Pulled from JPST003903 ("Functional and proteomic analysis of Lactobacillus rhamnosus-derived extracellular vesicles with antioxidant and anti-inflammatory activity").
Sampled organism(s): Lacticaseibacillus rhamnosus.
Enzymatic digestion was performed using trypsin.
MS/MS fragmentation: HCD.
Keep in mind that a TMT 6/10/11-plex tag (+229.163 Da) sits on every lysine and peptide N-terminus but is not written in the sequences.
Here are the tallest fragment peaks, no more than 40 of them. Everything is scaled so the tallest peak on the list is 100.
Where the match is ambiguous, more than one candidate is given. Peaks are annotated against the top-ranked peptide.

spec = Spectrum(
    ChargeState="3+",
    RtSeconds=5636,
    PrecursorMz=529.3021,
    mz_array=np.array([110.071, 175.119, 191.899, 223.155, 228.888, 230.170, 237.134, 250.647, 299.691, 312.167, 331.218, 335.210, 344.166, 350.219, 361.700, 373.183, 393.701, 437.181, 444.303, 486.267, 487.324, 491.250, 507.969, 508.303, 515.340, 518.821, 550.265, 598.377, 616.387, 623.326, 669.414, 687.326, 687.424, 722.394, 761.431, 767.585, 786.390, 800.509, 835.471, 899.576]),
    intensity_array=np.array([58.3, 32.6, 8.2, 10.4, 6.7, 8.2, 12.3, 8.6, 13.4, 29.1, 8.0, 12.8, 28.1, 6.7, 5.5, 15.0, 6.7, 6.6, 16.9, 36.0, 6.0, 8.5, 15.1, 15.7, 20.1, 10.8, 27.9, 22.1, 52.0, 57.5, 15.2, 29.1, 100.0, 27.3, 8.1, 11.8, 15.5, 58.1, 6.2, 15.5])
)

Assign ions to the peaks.
175.119 is y1; 437.181 is y3; 550.265 is y4; 687.326 is y5; 344.166 is y5^2+; 786.390 is y6; 393.701 is y6^2+; 331.218 is b1; 444.303 is b2; 515.340 is b3; 616.387 is b4; 687.424 is b5; 800.509 is b6; 899.576 is b7; 518.821 is b8^2+; 373.183 is y3-CH4SO; 486.267 is y4-CH4SO; 623.326 is y5-CH4SO; 312.167 is y5-CH4SO^2+; 722.394 is y6-CH4SO; 361.700 is y6-CH4SO^2+; 598.377 is b4-H2O; 669.414 is b5-H2O; 507.969 is precursor-CH4SO^3+; 237.134 is internal-VH; 350.219 is internal-IVH; 110.071 is Imm-H; 230.170 is tag ion; 508.303 is precursor-CH4SO^3+ isotope

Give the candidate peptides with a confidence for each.
  TLATAIVHIM[Oxidation]DR (0.99)

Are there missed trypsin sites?
No.

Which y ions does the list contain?
y1, y3, y4, y5 and y6.

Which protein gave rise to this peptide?
PTS mannose/fructose/sorbose transporter subunit IIC (HWN39_07210, A0A7Y7QFU9), residues 118 to 129; it is shared, with other genes numbering 1.

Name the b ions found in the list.
b1, b2, b3, b4, b5, b6, b7 and b8.